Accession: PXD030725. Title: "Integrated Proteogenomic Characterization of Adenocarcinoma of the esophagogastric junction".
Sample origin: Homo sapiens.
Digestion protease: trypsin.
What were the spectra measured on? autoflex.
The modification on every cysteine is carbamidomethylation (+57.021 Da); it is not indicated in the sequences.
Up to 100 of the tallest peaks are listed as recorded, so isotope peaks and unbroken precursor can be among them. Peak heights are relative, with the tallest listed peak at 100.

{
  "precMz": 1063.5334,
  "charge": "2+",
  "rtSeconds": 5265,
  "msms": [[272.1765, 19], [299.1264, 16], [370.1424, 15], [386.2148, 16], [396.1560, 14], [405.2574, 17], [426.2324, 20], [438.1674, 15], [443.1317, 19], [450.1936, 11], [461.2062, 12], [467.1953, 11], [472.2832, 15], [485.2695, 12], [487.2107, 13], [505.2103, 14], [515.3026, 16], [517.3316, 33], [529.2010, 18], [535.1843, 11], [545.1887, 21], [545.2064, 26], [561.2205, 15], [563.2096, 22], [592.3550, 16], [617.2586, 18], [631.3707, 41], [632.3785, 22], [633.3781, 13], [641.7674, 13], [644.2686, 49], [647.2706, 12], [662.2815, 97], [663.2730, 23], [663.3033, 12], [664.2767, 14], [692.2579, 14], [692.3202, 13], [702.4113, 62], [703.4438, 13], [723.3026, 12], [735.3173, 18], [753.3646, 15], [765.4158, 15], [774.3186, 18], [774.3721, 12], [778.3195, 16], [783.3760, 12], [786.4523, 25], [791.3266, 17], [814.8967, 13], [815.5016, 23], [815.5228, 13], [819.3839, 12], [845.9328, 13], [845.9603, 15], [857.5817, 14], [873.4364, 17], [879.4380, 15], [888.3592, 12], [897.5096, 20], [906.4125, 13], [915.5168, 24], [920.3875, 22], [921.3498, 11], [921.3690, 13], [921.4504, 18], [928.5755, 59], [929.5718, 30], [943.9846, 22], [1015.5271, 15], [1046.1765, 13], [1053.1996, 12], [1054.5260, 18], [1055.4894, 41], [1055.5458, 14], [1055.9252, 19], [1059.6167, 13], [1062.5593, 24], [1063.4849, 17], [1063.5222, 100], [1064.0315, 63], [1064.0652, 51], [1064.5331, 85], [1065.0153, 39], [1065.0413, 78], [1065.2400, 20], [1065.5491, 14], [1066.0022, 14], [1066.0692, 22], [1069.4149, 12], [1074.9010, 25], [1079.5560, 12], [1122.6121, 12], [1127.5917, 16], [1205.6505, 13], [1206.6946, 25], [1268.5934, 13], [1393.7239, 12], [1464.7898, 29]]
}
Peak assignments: 517.3316 y5, 545.2064 b5-H2O, 563.2096 b5, 631.3707 y6, 632.3785 y6 13C, 633.3781 y6 13C2, 644.2686 b6-H2O, 662.2815 b6, 702.4113 y7, 791.3266 b7, 815.5016 y8, 928.5755 y9, 929.5718 y9 13C, 1054.5260 prec-H2O++, 1059.6167 y10, 1063.5222 prec++, 1064.0315 prec++ 13C, 1064.5331 prec++ 13C2, 1065.0413 prec++ 13C3, 1206.6946 y11, 1464.7898 y13
Suggested sequence: ETNSMVEEFMLLANISVAK - confident
PTMs: none | Calculated monoisotopic mass: 2125.0435 Da | Error: +4.1 ppm | Share of listed intensity explained: 41% | Cleavages seen: 10 of 18 | Protein match: Exosome complex exonuclease RRP44 (DIS3, Q9Y2L1) | Residues: 658-676 | Species: Homo sapiens | Neutral mass: 2125.052 Da